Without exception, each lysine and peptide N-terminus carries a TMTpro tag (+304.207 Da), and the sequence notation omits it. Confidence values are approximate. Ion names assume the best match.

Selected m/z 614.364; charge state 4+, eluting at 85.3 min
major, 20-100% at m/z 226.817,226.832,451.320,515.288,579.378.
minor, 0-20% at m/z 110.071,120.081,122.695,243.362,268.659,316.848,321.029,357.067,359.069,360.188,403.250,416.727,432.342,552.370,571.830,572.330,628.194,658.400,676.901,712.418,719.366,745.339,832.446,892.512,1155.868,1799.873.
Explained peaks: y1 +K at 451.32 | y3 +GA at 579.38 | b5 at 892.51 | b6^2 +H at 515.29 | b7^2 +L at 571.83 | b9^2 +PL at 676.90 | b10^2 +A at 712.42 | H immonium at 110.07 | b7^2+i at 572.33
Best hit: VPDYIHLPLALNPQGAK
Match confidence: probable, 90%
Mods: only the fixed ones
Theoretical neutral mass: 2453.4292 Da
Share of listed intensity explained: 32%
Neutral mass: 2453.427 Da
Stretches of unproven order: V1-I5, P8-L9, L11-Q14, G15-A16

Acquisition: Enzyme: trypsin. Spectra were acquired on Orbitrap Fusion Lumos.